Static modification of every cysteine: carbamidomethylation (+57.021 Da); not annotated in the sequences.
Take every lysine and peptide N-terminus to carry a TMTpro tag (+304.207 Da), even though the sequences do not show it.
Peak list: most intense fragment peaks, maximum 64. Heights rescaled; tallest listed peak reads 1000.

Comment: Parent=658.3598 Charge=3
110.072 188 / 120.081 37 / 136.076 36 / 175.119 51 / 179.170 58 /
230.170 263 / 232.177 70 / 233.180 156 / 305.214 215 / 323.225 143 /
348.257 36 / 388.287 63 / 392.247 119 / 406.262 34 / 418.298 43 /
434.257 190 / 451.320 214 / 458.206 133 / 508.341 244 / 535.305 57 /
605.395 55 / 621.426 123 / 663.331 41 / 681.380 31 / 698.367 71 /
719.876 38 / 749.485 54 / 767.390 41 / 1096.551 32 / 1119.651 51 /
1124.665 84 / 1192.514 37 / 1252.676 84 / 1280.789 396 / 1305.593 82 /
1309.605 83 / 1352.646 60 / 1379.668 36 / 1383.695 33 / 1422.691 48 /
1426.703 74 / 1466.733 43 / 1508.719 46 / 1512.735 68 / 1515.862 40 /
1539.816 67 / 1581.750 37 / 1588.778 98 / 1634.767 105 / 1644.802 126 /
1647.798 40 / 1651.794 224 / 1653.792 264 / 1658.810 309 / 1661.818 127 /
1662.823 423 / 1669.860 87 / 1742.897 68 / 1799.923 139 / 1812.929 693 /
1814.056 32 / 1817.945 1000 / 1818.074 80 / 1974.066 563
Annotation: no assignments
Putative peptide: unknown
Observed mass: 1972.058 Da

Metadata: Sample organism: Python bivittatus. Sample conditions: material: heart ventricle tissue; mixed: pooled feeding timepoints (TMT multiplex). Proteolytic enzyme: trypsin. The instrument used was Q Exactive HF-X. Processing: isotope clusters collapsed and converted to charge 1; other peaks left as measured.